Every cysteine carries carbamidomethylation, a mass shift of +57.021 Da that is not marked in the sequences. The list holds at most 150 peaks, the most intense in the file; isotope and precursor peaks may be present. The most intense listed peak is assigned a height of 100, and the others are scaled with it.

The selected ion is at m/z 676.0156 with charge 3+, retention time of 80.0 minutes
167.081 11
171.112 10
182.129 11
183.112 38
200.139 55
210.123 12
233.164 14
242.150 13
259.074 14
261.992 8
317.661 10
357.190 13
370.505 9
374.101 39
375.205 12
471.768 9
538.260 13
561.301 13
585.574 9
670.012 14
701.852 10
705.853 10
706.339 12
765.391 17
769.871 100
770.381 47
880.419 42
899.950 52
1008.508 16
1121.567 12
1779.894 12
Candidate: QVFIGASSDLKDNLSFER - confident, 99%
Molecular formula: C89H140N24O30; Explained intensity: 61%; Bond coverage: 9 of 17; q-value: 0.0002; Species: Bacillus subtilis; Precursor neutral mass: 2025.025 Da; Order not shown by the fragments: Q1-V2, G5-A6, S7-D9, N13-L14, S15-R18
Peak assignments: 538.260 y(4), 765.391 y(6) +NL, 880.419 y(7) +D, 1008.508 y(8) +K, 561.301 y(9)²⁺ +L, 705.853 y(12)²⁺ +SSD, 769.871 y(14)²⁺ +GA, 899.950 y(16)²⁺ +FI, 375.205 b(3) +QVF, 317.661 y(5)-NH3²⁺, 210.123 b(2)-H2O, 357.190 b(3)-H2O, 200.139 a(2), 670.012 prec-H2O³⁺, 171.112 internal IG, 242.150 internal IGA

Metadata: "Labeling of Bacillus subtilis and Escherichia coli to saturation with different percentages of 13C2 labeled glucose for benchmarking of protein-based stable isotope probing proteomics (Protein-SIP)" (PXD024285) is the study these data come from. Species listed for the study: Escherichia coli and Bacillus subtilis subsp. subtilis 6051-HGW. Conditions of this sample: strain: ATCC 6051; material: cells; medium: Bacillus minimal medium with glucose; treatment: glucose-2-13C labeling; dose: 0% 13C2 glucose (natural abundance). The peptides result from digestion with trypsin. Acquisition details: instrument Q Exactive Plus, fragmentation HCD.